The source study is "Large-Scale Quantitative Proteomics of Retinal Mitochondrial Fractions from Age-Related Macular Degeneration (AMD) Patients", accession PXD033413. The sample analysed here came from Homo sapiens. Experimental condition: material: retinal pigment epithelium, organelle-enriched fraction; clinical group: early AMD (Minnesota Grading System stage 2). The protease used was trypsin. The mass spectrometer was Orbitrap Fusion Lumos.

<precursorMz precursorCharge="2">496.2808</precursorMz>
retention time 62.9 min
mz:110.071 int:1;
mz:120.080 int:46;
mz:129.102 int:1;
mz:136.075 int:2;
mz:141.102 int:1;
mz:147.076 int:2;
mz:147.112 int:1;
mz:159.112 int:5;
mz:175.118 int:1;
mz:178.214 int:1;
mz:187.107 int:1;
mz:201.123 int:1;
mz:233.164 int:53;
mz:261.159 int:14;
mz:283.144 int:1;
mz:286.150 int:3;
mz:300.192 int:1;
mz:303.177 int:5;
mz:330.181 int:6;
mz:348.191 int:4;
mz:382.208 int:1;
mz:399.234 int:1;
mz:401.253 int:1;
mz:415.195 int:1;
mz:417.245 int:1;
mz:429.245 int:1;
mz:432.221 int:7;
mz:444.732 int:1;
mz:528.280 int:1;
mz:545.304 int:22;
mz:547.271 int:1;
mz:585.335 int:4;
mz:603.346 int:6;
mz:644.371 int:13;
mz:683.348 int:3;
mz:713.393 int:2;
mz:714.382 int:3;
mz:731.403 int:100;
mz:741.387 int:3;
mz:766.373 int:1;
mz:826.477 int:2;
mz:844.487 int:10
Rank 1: FLSVLERQ, probability 0.99
PTMs: none
Formula: C45H74N12O13
Backbone bonds with an ion: 7 of 7
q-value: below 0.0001
From protein: Epoxide hydrolase 1 (EPHX1, P07099)
Measured neutral mass: 990.547 Da
Residues whose order the peaks leave open: none
Peak identities:
mz:110.071 int:1 (unassigned);
mz:120.080 int:46 (imm. F);
mz:129.102 int:1 (unassigned);
mz:136.075 int:2 (unassigned);
mz:141.102 int:1 (unassigned);
mz:147.076 int:2 (y1);
mz:147.112 int:1 (unassigned);
mz:159.112 int:5 (SV-28 internal);
mz:175.118 int:1 (unassigned);
mz:178.214 int:1 (unassigned);
mz:187.107 int:1 (SV internal);
mz:201.123 int:1 (LS internal);
mz:233.164 int:53 (a2);
mz:261.159 int:14 (b2);
mz:283.144 int:1 (unassigned);
mz:286.150 int:3 (y2-17);
mz:300.192 int:1 (LSV internal);
mz:303.177 int:5 (y2);
mz:330.181 int:6 (b3-18);
mz:348.191 int:4 (b3);
mz:382.208 int:1 (unassigned);
mz:399.234 int:1 (LER internal);
mz:401.253 int:1 (unassigned);
mz:415.195 int:1 (y3-17);
mz:417.245 int:1 (unassigned);
mz:429.245 int:1 (b4-18);
mz:432.221 int:7 (y3);
mz:444.732 int:1 (unassigned);
mz:528.280 int:1 (y4-17);
mz:545.304 int:22 (y4);
mz:547.271 int:1 (unassigned);
mz:585.335 int:4 (unassigned);
mz:603.346 int:6 (unassigned);
mz:644.371 int:13 (y5);
mz:683.348 int:3 (unassigned);
mz:713.393 int:2 (y6-18);
mz:714.382 int:3 (y6-17);
mz:731.403 int:100 (y6);
mz:741.387 int:3 (unassigned);
mz:766.373 int:1 (unassigned);
mz:826.477 int:2 (y7-18);
mz:844.487 int:10 (y7)